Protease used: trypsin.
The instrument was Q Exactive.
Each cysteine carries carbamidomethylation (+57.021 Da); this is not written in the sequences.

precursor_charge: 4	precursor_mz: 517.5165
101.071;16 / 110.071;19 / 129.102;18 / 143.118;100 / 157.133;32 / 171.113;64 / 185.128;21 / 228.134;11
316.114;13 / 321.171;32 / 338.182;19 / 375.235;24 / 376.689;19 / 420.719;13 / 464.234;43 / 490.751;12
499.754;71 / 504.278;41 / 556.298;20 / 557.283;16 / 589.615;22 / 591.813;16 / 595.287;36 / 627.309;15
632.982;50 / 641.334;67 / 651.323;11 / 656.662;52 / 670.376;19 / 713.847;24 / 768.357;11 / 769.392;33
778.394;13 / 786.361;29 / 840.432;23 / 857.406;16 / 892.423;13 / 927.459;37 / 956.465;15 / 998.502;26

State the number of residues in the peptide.
19 residues.

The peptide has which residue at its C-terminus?
The residue is arginine (R).

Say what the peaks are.
375.235: y3 +LSR | 504.278: y4 +E | 641.334: y5 +H | 321.171: y5++ | 769.392: y6 +Q | 840.432: y7 +A | 420.719: y7++ | 927.459: y8 +S | 464.234: y8++ | 998.502: y9 +A | 499.754: y9++ | 556.298: y10++ +L | 591.813: y11++ +A | 713.847: y13++ +DE | 892.423: y16++ +NDK | 595.287: y16+++ | 632.982: y17+++ +L | 656.662: y18+++ +A | 171.113: b2 +VA | 956.465: b9 | 376.689: y6-NH3++ | 490.751: y9-H2O++ | 143.118: a2 | 157.133: internal AL-CO | 185.128: internal AL | 228.134: internal LN | 316.114: internal DEA | 101.071: imm(Q) | 110.071: imm(H)

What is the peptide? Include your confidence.
VALNDKDEALASAQHELSR
Estimated probability: 0.99

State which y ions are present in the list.
y3, y4, y5, y6, y7, y8, y9, y10, y11, y13, y16, y17 and y18.

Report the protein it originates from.
High molecularmass nuclear antigen, putative (BN1205_025250, B9Q5E6), residues 735 to 753.

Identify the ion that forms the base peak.
The signal at m/z 143.118 is annotated a2: the first 2 residues (VA), charge 1+, minus CO.